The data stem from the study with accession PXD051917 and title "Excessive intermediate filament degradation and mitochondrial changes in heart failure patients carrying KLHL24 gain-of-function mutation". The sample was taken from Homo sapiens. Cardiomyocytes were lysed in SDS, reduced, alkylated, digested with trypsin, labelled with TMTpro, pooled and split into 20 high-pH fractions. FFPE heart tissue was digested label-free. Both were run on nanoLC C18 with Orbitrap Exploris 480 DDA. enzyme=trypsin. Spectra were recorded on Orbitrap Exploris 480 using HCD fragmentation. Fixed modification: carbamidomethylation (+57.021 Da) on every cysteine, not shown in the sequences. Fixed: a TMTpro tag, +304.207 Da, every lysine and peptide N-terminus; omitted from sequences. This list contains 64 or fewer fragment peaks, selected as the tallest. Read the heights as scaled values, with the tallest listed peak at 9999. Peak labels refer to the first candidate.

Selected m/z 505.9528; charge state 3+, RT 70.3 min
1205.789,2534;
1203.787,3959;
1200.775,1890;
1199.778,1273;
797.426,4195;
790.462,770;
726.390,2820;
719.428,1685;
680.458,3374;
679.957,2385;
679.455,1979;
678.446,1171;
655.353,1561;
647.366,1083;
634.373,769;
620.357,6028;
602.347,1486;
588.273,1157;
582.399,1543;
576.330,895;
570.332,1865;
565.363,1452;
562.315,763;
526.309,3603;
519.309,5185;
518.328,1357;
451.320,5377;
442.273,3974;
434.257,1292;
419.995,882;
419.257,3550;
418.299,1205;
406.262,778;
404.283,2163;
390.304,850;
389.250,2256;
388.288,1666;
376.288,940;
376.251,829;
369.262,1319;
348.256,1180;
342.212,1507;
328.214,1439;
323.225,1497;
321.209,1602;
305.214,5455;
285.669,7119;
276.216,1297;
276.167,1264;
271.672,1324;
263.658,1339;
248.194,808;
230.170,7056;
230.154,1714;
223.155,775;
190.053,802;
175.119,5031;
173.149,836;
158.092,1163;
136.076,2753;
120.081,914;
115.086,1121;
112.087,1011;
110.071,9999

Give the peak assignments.
y1 +R: 175.119
y2 +T: 276.167
y3 +L: 389.250
y4 +H: 526.309
y4²⁺: 263.658
y5 +E: 655.353
y6 +A: 726.390
y7 +A: 797.426
b1 +V: 404.283
b2 +D: 519.309
b3 +T: 620.357
b4 +V: 719.428
b5 +A: 790.462
y1-NH3: 158.092
b3-H2O: 602.347
a1: 376.288
imm H: 110.071
imm R-NH3: 112.087
tag ion: 305.214

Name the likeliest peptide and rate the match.
- VDTVAAEHLTR (confident)

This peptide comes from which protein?
Ephrin type-B receptor 4 (EPHB4, P54760), residues 138 to 148.

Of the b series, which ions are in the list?
b1, b2, b3, b4 and b5.